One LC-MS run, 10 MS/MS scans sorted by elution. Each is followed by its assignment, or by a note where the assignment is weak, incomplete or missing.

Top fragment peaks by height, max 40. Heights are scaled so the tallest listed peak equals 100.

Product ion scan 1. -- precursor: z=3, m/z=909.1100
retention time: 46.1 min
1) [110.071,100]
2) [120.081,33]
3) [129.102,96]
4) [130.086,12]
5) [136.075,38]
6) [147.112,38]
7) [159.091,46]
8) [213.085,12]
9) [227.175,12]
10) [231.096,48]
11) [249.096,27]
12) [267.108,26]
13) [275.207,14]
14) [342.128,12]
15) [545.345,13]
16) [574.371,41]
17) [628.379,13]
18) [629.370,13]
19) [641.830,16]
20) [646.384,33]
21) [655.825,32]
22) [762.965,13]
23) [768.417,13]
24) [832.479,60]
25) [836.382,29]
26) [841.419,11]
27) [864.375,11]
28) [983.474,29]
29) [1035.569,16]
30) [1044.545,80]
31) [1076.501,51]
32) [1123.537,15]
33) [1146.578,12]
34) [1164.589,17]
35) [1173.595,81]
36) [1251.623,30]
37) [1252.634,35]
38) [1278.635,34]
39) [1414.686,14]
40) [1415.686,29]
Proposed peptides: {"[Acetyl]-KVYITWPDEHYSEFQADWLKK": 0.90}
Theoretical neutral mass: 2724.3224 Da
Precursor error: -5.2 ppm
Cleavages seen: 7 of 20
Protein: Gamma-butyrobetaine dioxygenase (BBOX1, O75936)
Organism: Homo sapiens
Order taken from the database: K1-H10, F14-D17, W18-L19
Fragment assignments: Imm-H = 110.071, y1-H2O = 129.102, b17++ = 1076.501, Imm-W = 159.091, y4 = 574.371, Imm-Y = 136.075, y1 = 147.112, y10 13C = 1252.634, Imm-F = 120.081, y10 = 1251.623, y9 = 1164.589, y8 = 1035.569, y2 = 275.207, y11 = 1414.686, b5-H2O = 629.370, y1-NH3 = 130.086, y9-H2O = 1146.578, int PDE = 342.128

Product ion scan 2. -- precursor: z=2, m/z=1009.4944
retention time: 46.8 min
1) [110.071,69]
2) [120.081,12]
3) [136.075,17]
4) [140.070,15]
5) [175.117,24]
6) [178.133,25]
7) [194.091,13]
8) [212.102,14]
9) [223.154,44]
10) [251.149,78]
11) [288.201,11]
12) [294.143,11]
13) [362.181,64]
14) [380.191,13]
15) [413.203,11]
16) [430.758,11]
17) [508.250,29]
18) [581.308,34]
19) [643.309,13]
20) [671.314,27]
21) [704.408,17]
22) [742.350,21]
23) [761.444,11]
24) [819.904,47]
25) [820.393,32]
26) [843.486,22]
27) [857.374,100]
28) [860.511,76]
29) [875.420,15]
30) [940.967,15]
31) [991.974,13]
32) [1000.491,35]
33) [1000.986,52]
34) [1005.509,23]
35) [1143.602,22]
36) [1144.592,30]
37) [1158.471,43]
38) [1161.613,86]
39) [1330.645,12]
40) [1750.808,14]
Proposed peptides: {"HLEGAYADWDVVMSRLR": 0.99}
Theoretical neutral mass: 2016.9840 Da
Precursor error: -4.8 ppm
Cleavages seen: 11 of 16
Protein: Gamma-butyrobetaine dioxygenase (BBOX1, O75936)
Organism: Homo sapiens
Order taken from the database: G4-A5, W9-D10, V12-R15
Fragment assignments: b8 = 857.374, y9 = 1161.613, b2 = 251.149, y7 = 860.511, Imm-H = 110.071, b3-H2O = 362.181, precursor-NH3++ = 1000.986, y14++ = 819.904, a2 = 223.154, b10 = 1158.471, precursor-H2O++ = 1000.491, y9++ = 581.308, y9-NH3 = 1144.592, b5 = 508.250, b6 = 671.314, y1 = 175.117, y9-H2O = 1143.602, y7-NH3 = 843.486, b7 = 742.350, Imm-Y = 136.075, y16++ = 940.967, y15-H2O++ = 875.420, y15-NH3 = 1750.808, b3 = 380.191, y11-NH3 = 1330.645, y2 = 288.201, y6 = 761.444

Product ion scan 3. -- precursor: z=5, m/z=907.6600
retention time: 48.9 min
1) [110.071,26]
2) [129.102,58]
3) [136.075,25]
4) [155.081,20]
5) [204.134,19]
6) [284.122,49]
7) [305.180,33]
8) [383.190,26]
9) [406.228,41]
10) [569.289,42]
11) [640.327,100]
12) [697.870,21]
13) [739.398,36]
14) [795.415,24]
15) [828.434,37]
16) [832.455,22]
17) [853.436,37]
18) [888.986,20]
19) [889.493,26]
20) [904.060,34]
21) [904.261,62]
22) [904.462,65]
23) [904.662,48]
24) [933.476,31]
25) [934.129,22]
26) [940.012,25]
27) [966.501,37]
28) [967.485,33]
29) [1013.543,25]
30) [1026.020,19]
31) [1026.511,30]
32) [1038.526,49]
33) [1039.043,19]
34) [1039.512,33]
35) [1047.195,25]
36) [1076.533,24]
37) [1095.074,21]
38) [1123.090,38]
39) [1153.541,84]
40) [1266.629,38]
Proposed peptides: {"PGEVSKLGKRMGFLYLTFYGHTWQVQDKIDANNVAYTTGK via the M+1 peak": 0.70, "PGEVSKLGKRMGFLYLTFYGHTWQ[Deamidated]VQDKIDANNVAYTTGK": 0.10, "PGEVSKLGKRMGFLYLTFYGHTWQVQ[Deamidated]DKIDANNVAYTTGK": 0.10}
Protein: Gamma-butyrobetaine dioxygenase (BBOX1, O75936)
Organism: Homo sapiens
Fragment assignments (best match): y6 = 640.327, y11 = 1153.541, precursor-NH3^5 13C2 = 904.462, precursor-NH3^5 13C = 904.261, y1-H2O = 129.102, b3 = 284.122, y10 = 1038.526, precursor-NH3^5 13C3 = 904.662, y5 = 569.289, y4 = 406.228, y12 = 1266.629, b20++ = 1123.090, y8 = 853.436, b22+++ = 828.434, y7 = 739.398, precursor-NH3^5 = 904.060, y9 = 967.485, y3 = 305.180, Imm-H = 110.071, b16++ 13C = 889.493, b4 = 383.190, b27+++ = 1047.195, Imm-Y = 136.075, y19++ = 1076.533, b15++ = 832.455, y13++ = 697.870, b2 = 155.081, b16++ = 888.986, y2 = 204.134, y18++ = 1026.020

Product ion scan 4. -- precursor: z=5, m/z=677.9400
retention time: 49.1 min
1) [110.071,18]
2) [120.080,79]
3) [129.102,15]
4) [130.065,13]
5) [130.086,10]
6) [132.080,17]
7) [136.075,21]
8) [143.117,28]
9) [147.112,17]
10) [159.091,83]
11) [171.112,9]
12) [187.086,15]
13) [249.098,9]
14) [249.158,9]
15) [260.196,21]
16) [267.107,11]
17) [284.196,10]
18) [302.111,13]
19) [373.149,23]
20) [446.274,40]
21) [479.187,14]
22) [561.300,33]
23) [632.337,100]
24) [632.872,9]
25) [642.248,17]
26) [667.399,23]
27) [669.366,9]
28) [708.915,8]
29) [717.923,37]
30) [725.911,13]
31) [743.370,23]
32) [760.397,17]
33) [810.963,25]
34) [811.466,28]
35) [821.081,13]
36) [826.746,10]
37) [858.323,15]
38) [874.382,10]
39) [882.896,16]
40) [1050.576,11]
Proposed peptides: {"GLIFDRKKVYITWPDEHYSEFQADWLK via the M+1 peak": 0.90}
Theoretical neutral mass: 3383.6979 Da
Cleavages seen: 12 of 26
Protein: Gamma-butyrobetaine dioxygenase (BBOX1, O75936)
Organism: Homo sapiens
Order taken from the database: G1-L2, F4-I11, P14-E20
Fragment assignments: y5 = 632.337, Imm-W = 159.091, Imm-F = 120.080, y3 = 446.274, b12++ = 717.923, y4 = 561.300, a2 = 143.117, b13++ 13C = 811.466, b13++ = 810.963, b11++ = 667.399, int ADW = 373.149, y6-NH3 = 743.370, y2 = 260.196, Imm-Y = 136.075, Imm-H = 110.071, int PDEHY = 642.248, y1 = 147.112, y6 = 760.397, y14++ = 882.896, y1-H2O = 129.102, int PDEH = 479.187, int DW = 302.111, int EH = 267.107, y1-NH3 = 130.086, b3 = 284.196, b20+++ = 826.746, y14-NH3++ = 874.382, int EH-H2O = 249.098, b2 = 171.112, b12-H2O++ = 708.915

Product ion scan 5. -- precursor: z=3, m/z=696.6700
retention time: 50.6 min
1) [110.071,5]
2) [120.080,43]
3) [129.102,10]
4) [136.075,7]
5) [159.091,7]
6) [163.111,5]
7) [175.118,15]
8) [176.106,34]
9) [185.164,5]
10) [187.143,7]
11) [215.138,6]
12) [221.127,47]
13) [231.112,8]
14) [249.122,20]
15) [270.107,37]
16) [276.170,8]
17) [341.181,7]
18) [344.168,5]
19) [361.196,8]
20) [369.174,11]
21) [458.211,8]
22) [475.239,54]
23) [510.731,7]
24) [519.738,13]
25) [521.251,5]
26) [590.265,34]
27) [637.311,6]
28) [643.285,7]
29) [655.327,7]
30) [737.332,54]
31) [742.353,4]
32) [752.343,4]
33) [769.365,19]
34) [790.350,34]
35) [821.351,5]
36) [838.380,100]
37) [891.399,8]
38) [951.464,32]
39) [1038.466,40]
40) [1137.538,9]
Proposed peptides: {"FTFKMNPGDVITFDNWR": 0.99}
Theoretical neutral mass: 2086.9935 Da
Precursor error: -2.5 ppm
Cleavages seen: 11 of 16
Protein: Gamma-butyrobetaine dioxygenase (BBOX1, O75936)
Organism: Homo sapiens
Order taken from the database: F1-T2, F3-M5, P7-D9
Fragment assignments: y6 = 838.380, y5 = 737.332, y3 = 475.239, a2 = 221.127, Imm-F = 120.080, b9 = 1038.466, int PGD = 270.107, y4 = 590.265, y7 = 951.464, b2 = 249.122, b6 = 769.365, y1 = 175.118, b9++ = 519.738, y5++ = 369.174, b10 = 1137.538, int FK = 276.170, b2-H2O = 231.112, y3-NH3 = 458.211, y2 = 361.196, b9-H2O++ = 510.731, b5 = 655.327, Imm-W = 159.091, int IT-CO = 187.143, int IT = 215.138, b5-H2O = 637.311, int FKMN = 521.251, y2-NH3 = 344.168, y6-NH3 = 821.351, b6-NH3 = 752.343

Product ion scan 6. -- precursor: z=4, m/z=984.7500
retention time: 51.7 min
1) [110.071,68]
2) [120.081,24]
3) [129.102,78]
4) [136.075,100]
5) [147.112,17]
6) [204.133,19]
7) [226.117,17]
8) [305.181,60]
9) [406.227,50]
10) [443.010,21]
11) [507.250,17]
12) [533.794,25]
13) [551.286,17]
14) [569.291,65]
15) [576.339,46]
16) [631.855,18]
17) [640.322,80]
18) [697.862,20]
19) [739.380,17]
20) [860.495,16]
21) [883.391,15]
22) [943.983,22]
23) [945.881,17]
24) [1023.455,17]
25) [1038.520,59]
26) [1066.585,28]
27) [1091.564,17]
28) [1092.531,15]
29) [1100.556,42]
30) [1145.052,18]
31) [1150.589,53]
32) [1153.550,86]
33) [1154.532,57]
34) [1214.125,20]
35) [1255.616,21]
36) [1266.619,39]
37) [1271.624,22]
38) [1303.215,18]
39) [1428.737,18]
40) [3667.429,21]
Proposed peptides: {"LGKRMGFLYLTFYGHTWQVQDKIDANNVAYTTGK": 0.90}
Theoretical neutral mass: 3934.9829 Da
Precursor error: -3.0 ppm
Cleavages seen: 15 of 33
Protein: Gamma-butyrobetaine dioxygenase (BBOX1, O75936)
Organism: Homo sapiens
Order taken from the database: L1-Y9, L10-G14, H15-Q18, V19-Q20, A25-N27
Fragment assignments: Imm-Y = 136.075, y11 = 1153.550, y6 = 640.322, y1-H2O = 129.102, Imm-H = 110.071, y5 = 569.291, y3 = 305.181, y10 = 1038.520, y4 = 406.227, b18++ = 1100.556, y12 = 1266.619, b9 = 1066.585, b9++ = 533.794, Imm-F = 120.081, b21++ = 1271.624, b20++ = 1214.125, y13++ = 697.862, y2 = 204.133, b11-H2O++ = 631.855, y20++ = 1145.052, y1 = 147.112, y7 = 739.380, b18-H2O++ = 1091.564, y5-H2O = 551.286

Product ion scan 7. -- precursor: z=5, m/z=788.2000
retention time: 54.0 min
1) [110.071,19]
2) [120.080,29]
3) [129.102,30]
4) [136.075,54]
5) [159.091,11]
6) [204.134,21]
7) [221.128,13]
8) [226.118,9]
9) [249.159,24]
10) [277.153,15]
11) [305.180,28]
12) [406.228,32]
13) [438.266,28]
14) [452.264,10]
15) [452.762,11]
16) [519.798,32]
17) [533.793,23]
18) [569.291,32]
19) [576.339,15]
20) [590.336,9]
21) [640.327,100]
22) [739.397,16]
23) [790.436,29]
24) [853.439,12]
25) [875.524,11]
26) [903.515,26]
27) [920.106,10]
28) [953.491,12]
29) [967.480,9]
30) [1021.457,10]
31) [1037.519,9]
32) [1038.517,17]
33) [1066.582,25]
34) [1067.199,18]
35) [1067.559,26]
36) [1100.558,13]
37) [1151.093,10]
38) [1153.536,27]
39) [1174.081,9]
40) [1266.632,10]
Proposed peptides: {"LGKRMGFLYLTFYGHTWQVQDKIDANNVAYTTGK via the M+1 peak": 0.90}
Theoretical neutral mass: 3934.9829 Da
Cleavages seen: 16 of 33
Protein: Gamma-butyrobetaine dioxygenase (BBOX1, O75936)
Organism: Homo sapiens
Order taken from the database: L1-F7, T11-Q18, V19-K22, G33-K34
Fragment assignments: y6 = 640.327, Imm-Y = 136.075, y5 = 569.291, y4 = 406.228, y1-H2O = 129.102, Imm-F = 120.080, b7 = 790.436, y3 = 305.180, y11 = 1153.536, b8 = 903.515, b9 = 1066.582, int LY-CO = 249.159, b9++ = 533.793, y2 = 204.134, Imm-H = 110.071, y10 = 1038.517, y7 = 739.397, int LY = 277.153, b18++ = 1100.558, y8 = 853.439, a8 = 875.524, b8++ 13C = 452.762, Imm-W = 159.091, b8++ = 452.264, y12 = 1266.632, b10++ = 590.336, y9 = 967.480

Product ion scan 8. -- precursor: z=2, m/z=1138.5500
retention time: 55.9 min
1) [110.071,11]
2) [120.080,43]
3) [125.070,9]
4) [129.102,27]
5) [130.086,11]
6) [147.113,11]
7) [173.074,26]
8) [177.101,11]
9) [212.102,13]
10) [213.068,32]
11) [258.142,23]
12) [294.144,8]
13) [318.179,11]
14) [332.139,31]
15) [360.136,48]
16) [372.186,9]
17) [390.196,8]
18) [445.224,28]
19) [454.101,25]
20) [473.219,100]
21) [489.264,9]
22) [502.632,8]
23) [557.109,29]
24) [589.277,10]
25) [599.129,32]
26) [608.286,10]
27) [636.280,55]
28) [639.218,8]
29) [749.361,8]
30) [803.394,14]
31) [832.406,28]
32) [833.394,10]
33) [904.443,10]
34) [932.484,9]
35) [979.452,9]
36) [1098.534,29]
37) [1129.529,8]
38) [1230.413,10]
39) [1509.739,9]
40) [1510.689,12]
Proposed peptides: {"[Acetyl]-MGFLYLTFYGHTWQVQDK": 0.90}
Theoretical neutral mass: 2275.0772 Da
Precursor error: +3.6 ppm
Cleavages seen: 7 of 17
Protein: Gamma-butyrobetaine dioxygenase (BBOX1, O75936)
Organism: Homo sapiens
Order taken from the database: M1-L6, T7-Y9, G10-H11, W13-Q14, Q16-D17
Fragment assignments: b4-H2O = 473.219, b5-H2O = 636.280, b3-H2O = 360.136, Imm-F = 120.080, b2-H2O = 213.068, y9 = 1098.534, y1-H2O = 129.102, y6 = 803.394, Imm-H = 110.071, y1 = 147.113, y1-NH3 = 130.086, int GFL = 318.179, y7 = 904.443, y12 = 1509.739, y4 = 489.264, y3-H2O = 372.186, y3 = 390.196, precursor-H2O++ = 1129.529, b6-H2O = 749.361

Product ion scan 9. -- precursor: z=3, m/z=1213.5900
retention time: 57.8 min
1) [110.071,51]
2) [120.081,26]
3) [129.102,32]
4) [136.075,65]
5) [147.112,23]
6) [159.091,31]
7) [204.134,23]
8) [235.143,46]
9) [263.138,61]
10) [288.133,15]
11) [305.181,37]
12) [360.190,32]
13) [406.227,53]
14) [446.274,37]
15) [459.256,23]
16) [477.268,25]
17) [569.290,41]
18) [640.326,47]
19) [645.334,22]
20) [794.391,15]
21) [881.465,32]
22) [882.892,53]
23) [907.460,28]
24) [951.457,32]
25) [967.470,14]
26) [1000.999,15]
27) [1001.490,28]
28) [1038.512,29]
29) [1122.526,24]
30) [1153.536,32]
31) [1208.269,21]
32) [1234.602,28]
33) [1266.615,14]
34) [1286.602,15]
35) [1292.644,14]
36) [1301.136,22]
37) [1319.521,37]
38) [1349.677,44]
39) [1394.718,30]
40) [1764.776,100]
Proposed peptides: {"RMGFLYLTFYGHTWQVQ[Deamidated]DKIDANNVAYTTGK": 0.70, "RMGFLYLTFYGHTWQVQDKIDANNVAYTTGK via the M+1 peak": 0.20}
A deamidated peptide is hard to tell from a heavier isotope of the unmodified one.
Protein: Gamma-butyrobetaine dioxygenase (BBOX1, O75936)
Organism: Homo sapiens
Fragment assignments (best match): Imm-Y = 136.075, y4 = 406.227, Imm-H = 110.071, y6 = 640.326, b11 = 1349.677, y5 = 569.290, y3 = 305.181, y11 = 1153.536, y1-H2O = 129.102, b15++ = 951.457, b7 = 881.465, Imm-W = 159.091, y13 = 1394.718, y10 = 1038.512, b20-H2O++ = 1234.602, Imm-F = 120.081, y2 = 204.134, y1 = 147.112, b21++ = 1301.136, int TW = 288.133, b13++ = 794.391, b16++ = 1000.999, b10 = 1292.644, y9 = 967.470, y12 = 1266.615

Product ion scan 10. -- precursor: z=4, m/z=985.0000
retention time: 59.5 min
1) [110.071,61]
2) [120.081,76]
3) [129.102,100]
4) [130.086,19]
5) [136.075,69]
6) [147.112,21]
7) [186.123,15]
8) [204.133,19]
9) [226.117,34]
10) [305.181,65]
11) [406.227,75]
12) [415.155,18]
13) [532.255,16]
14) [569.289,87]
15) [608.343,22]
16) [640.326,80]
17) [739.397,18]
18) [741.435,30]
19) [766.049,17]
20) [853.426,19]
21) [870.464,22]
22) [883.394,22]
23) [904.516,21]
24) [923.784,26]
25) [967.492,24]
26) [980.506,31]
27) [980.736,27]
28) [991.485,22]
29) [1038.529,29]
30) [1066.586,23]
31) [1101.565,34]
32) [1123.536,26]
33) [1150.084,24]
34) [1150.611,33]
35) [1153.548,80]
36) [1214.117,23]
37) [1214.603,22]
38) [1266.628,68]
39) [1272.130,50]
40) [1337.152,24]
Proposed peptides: {"LGKRMGFLYLTFYGHTWQVQDKIDANNVAYTTGK via the M+1 peak": 0.90}
Theoretical neutral mass: 3934.9829 Da
Cleavages seen: 15 of 33
Protein: Gamma-butyrobetaine dioxygenase (BBOX1, O75936)
Organism: Homo sapiens
Order taken from the database: L1-Y9, L10-V19, D21-K22
Fragment assignments: y1-H2O = 129.102, y5 = 569.289, y6 = 640.326, y11 = 1153.548, Imm-F = 120.081, y4 = 406.227, Imm-Y = 136.075, y12 = 1266.628, y3 = 305.181, Imm-H = 110.071, precursor-NH3++++ = 980.506, y10 = 1038.529, y9 = 967.492, b19++ = 1150.084, b9 = 1066.586, b20++ = 1214.117, y1 = 147.112, y1-NH3 = 130.086, y8 = 853.426, y2 = 204.133, y7 = 739.397, int DANN = 415.155, y2-H2O = 186.123

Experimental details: The sample comes from Homo sapiens. Peptides were generated by digestion with trypsin. Ions fragmented via HCD.